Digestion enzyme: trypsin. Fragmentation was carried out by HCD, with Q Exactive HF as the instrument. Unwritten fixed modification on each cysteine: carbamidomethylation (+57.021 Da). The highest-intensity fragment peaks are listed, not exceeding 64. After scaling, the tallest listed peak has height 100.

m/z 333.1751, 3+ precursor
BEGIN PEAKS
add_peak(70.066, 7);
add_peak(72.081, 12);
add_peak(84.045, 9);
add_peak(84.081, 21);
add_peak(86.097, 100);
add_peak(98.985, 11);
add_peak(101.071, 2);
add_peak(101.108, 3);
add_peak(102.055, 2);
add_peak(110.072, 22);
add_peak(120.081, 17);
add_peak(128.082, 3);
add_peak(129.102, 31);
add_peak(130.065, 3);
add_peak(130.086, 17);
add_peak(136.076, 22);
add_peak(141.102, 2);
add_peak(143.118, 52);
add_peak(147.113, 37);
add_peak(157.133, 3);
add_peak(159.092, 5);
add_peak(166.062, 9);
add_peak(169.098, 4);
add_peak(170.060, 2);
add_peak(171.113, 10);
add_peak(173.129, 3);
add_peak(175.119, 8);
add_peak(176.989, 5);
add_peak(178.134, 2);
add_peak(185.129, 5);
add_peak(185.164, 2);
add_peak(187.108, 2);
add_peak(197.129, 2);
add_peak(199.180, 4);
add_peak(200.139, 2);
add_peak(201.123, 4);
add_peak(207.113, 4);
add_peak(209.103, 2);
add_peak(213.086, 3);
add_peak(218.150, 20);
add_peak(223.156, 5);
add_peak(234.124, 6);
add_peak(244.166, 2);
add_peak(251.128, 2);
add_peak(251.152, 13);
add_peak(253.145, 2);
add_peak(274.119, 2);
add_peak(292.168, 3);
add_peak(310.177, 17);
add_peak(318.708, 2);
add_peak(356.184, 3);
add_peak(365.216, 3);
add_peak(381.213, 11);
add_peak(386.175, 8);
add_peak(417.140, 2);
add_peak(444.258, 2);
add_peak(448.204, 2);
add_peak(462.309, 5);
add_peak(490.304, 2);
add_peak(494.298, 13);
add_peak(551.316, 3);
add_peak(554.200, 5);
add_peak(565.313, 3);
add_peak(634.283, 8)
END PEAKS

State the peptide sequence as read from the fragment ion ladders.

Precursor at m/z 333.1751 and 3+, hence neutral mass 996.503 Da.

y ladder (C-terminus first), start = water + proton (19.018):
y1 147.113: +128.095 = K
y2 218.150: +71.037 = A
y4 448.204: +230.054 = tentatively D + D
y5 634.283: +186.079 = W
Delta (MH+ - last y): 363.23 = residues not identified by this step

Reading, N- to C-terminus: <363.23>W<230.054>AK (unresolved stretches are given as masses).

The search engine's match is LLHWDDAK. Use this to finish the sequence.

363.23: LLH, 363.227 by calculation
230.054: DD, 230.054 by calculation
The peptide's calculated mass is 996.503 Da.

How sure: very high, 99%
Matched peaks: 84.081 (K-NH3 immonium), 86.097 (L/I immonium), 101.108 (K immonium), 110.072 (H immonium), 129.102 (y1-H2O), 130.086 (y1-NH3), 147.113 (y1), 159.092 (W immonium), 199.180 (a2), 200.139 (y2-H2O), 201.123 (y2-NH3), 218.150 (y2), 386.175 (y6^2+), 417.140 (WDD internal), 448.204 (y4), 554.200 (HWDD internal), 634.283 (y5)